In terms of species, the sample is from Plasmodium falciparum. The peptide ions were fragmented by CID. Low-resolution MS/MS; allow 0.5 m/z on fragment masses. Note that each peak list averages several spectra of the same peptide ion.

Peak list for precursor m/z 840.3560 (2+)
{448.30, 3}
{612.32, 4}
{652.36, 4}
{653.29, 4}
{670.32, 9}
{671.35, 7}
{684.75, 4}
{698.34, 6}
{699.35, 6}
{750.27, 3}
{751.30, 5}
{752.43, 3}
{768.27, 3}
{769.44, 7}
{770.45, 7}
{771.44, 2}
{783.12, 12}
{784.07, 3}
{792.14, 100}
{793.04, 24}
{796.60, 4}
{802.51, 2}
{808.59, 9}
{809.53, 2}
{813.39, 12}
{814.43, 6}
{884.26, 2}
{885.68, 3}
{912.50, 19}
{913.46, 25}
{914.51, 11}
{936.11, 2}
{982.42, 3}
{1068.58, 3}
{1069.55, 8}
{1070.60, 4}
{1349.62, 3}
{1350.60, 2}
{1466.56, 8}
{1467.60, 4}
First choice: TIS(ph)DDGVVDSYDVSK, probability 90%; T(ph)ISDDGVVDSYDVSK, probability 10%
Formula: C67H107N16O32P | Calculated mass: 1678.6975 Da
Peak annotations for the first candidate: 448.30 (y4); 612.32 (b5); 670.32 (b7-H3PO4); 698.34 (y6); 750.27 (b7-H2O); 768.27 (b7); 769.44 (b8-H3PO4); 813.39 (y7); 814.43 (y7 isotope); 884.26 (b9-H3PO4); 912.50 (y8); 982.42 (b9); 1068.58 (y10); 1069.55 (b10); 1070.60 (b10 isotope)